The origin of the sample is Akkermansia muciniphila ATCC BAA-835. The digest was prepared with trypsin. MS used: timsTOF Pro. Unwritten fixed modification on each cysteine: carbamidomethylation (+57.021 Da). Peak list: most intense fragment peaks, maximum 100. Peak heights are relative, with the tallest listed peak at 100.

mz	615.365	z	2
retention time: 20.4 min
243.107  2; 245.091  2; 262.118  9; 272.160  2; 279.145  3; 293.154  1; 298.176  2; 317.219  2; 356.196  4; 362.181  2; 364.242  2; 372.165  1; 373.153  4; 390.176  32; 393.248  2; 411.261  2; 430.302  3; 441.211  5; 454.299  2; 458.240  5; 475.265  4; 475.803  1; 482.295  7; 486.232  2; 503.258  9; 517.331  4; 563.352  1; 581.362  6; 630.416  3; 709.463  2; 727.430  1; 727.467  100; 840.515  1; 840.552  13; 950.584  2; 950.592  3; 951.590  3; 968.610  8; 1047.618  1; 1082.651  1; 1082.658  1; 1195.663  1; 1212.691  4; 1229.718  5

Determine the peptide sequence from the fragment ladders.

Precursor (2+) at m/z 615.365: neutral mass 1228.715 Da.

The y-ion series, read from the C-terminus, with a start of 19.018 (water plus a proton):
y? 317.219: +298.201 = a gap, not read here
y? 430.302: +113.083 = L/I
y? 517.331: +87.029 = S
y? 630.416: +113.085 = L/I
y? 727.467: +97.051 = P
y? 840.552: +113.085 = L/I
y? 968.610: +128.058 = Q
y? 1082.658: +114.048 = N
Spacing between the final y ion and MH+: 147.06 = F

b series, N-terminal end first, starting from the mass of a proton (1.007):
b2 262.118: +261.111 = possibly F + N
b3 390.176: +128.058 = Q
b4 503.258: +113.082 = L/I

The steps fix FNQLPLSL{298.201}, where a mass stands for residues that they leave open. L stands for leucine or isoleucine, which have the same mass.

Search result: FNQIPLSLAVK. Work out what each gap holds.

298.201: AVK, 298.200 by calculation
Its calculated mass is 1228.718 Da, and the precursor gives 1228.715.

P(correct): 99%
Fragment ions: 317.219: y3; 430.302: y4; 517.331: y5; 630.416: y6; 727.467: y7; 364.242: y7 2+; 840.552: y8; 968.610: y9; 1082.658: y10; 262.118: b2; 390.176: b3; 503.258: b4; 709.463: y7-H2O; 950.592: y9-H2O; 951.590: y9-NH3; 475.803: y9-H2O 2+; 245.091: b2-NH3; 372.165: b3-H2O; 373.153: b3-NH3; 486.232: b4-NH3; 362.181: a3; 475.265: a4; 1229.718: prec; 243.107: int NQ; 272.160: int SLA; 298.176: int PLS; 411.261: int IPLS; 482.295: int PLSLA; 581.362: int PLSLAV